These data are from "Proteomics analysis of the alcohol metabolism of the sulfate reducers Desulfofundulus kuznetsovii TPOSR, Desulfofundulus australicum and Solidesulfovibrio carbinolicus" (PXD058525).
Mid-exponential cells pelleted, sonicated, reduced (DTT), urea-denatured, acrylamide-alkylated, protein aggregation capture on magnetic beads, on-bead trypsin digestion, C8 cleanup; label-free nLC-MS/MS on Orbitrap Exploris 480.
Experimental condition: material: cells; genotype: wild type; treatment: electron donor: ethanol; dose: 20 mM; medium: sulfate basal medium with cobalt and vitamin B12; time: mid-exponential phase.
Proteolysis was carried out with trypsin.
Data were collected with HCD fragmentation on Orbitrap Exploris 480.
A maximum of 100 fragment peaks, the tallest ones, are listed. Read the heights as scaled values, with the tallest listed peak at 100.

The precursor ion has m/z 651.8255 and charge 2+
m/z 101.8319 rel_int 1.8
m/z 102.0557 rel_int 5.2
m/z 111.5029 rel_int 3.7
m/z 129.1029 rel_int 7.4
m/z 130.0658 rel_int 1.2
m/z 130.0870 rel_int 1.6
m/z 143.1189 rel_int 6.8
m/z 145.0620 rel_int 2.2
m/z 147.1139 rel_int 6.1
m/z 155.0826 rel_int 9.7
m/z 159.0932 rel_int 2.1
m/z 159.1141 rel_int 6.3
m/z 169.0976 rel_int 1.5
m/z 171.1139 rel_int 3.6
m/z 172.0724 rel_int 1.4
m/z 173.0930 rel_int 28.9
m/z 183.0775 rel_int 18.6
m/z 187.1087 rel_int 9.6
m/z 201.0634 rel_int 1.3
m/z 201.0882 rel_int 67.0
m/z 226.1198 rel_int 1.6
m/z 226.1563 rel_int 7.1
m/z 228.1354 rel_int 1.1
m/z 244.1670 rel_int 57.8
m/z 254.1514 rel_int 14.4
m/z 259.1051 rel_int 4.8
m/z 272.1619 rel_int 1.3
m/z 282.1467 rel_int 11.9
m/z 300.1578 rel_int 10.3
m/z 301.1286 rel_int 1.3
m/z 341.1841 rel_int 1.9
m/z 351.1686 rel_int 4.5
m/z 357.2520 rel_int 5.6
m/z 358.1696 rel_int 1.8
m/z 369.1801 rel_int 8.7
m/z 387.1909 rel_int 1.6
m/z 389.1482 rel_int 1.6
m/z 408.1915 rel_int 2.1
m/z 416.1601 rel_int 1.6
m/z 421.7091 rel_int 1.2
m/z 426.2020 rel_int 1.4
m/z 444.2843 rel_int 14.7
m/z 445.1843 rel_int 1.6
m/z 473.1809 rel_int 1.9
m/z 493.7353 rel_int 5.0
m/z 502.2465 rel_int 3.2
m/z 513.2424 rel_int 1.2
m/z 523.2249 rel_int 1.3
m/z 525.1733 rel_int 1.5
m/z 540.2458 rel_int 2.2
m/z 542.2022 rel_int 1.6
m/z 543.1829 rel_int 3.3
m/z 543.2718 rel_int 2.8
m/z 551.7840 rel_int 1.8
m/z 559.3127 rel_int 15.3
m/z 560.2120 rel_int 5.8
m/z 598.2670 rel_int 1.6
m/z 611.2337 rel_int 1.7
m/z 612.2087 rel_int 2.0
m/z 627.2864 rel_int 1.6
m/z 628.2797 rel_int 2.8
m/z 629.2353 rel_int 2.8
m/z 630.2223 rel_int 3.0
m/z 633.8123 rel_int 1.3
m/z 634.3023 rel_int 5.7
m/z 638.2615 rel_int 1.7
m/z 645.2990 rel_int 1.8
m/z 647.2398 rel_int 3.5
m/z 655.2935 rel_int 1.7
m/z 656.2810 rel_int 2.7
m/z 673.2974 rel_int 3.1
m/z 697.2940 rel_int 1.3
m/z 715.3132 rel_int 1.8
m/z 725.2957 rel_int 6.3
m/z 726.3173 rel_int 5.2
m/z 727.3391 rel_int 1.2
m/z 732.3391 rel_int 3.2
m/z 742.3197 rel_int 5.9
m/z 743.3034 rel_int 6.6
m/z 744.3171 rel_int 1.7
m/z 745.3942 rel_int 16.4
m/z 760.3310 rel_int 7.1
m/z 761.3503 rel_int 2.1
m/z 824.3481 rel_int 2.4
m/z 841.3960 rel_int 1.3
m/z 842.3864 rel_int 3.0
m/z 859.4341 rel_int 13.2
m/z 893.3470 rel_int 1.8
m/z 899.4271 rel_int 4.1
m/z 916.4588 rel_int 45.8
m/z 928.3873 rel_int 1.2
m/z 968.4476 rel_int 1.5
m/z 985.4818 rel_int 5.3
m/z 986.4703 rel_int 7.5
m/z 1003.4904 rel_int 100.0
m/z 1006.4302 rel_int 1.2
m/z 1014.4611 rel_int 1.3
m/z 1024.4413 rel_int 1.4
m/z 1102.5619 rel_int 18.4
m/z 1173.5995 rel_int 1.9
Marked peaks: 102.0557 = a1; 129.1029 = y1-H2O; 130.0870 = y1-NH3; 143.1189 = int(AV-CO); 145.0620 = int(SG); 147.1139 = y1; 159.0932 = imm. W; 159.1141 = int(VS-CO); 169.0976 = int(VS-H2O); 171.1139 = int(AV); 172.0724 = int(GN); 173.0930 = a2; 183.0775 = b2-H2O; 187.1087 = int(VS); 201.0882 = b2; 226.1563 = y2-H2O; 244.1670 = y2; 259.1051 = int(SGN); 272.1619 = a3; 282.1467 = b3-H2O; 300.1578 = b3; 357.2520 = y3; 369.1801 = b4-H2O; 387.1909 = b4; 389.1482 = int(WDS); 416.1601 = int(NWD); 421.7091 = y7-NH3++; 426.2020 = b5-H2O; 444.2843 = y4; 445.1843 = int(SGNW); 473.1809 = int(GNWD); 493.7353 = y9-NH3++; 502.2465 = y9++; 540.2458 = b6-H2O; 543.2718 = y10-NH3++; 551.7840 = y10++; 559.3127 = y5; 745.3942 = y6; 859.4341 = y7; 899.4271 = y8-NH3; 916.4588 = y8; 928.3873 = b9-H2O; 985.4818 = y9-H2O; 986.4703 = y9-NH3; 1003.4904 = y9; 1102.5619 = y10; 1173.5995 = y11
Potential peptides:
1. EAVSGNWDSLPK (confidence 99%)
Molecular formula: C57H87N15O20
Theoretical neutral mass: 1301.6252 Da
Precursor error: +8.6 ppm
Neutral mass: 1301.636 Da